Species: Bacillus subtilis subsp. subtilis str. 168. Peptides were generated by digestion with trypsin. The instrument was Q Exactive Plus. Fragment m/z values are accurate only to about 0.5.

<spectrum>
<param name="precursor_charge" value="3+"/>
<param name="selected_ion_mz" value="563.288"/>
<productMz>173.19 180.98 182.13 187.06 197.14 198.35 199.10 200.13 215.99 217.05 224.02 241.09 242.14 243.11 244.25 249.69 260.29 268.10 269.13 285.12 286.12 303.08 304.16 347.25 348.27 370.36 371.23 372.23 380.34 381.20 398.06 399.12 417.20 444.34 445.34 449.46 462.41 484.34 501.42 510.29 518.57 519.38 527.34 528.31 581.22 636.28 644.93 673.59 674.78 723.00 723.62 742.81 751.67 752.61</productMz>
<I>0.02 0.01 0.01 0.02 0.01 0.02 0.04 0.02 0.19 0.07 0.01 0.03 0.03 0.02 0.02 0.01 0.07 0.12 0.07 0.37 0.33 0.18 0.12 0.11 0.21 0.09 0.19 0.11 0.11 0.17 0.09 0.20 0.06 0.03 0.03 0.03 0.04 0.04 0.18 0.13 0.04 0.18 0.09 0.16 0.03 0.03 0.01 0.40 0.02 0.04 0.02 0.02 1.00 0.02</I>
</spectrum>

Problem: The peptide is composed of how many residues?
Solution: 15 residues in total.

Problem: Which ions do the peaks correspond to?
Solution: y2 +KR (303.08), y11++ (673.59), y12++ +V (723.00), y13++ +G (751.67), b3 +SVG (244.25), b6 +VGQ (528.31), y2-H2O (285.12), b6-H2O (510.29), b10-H2O++ (527.34), a3 or y3++ (215.99), y13+++ or y4-NH3 (501.42)

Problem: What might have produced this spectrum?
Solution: SVGVGQYQHDVSQKR, 0.99

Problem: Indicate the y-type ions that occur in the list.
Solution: y2, y11, y12 and y13.

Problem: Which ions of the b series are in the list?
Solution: b3 and b6.

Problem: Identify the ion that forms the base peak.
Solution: m/z 751.67 is labelled y13++, which refers to the last 13 residues (GVGQYQHDVSQKR), charge 2+.

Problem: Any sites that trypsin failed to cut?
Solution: 1 in total, after K14.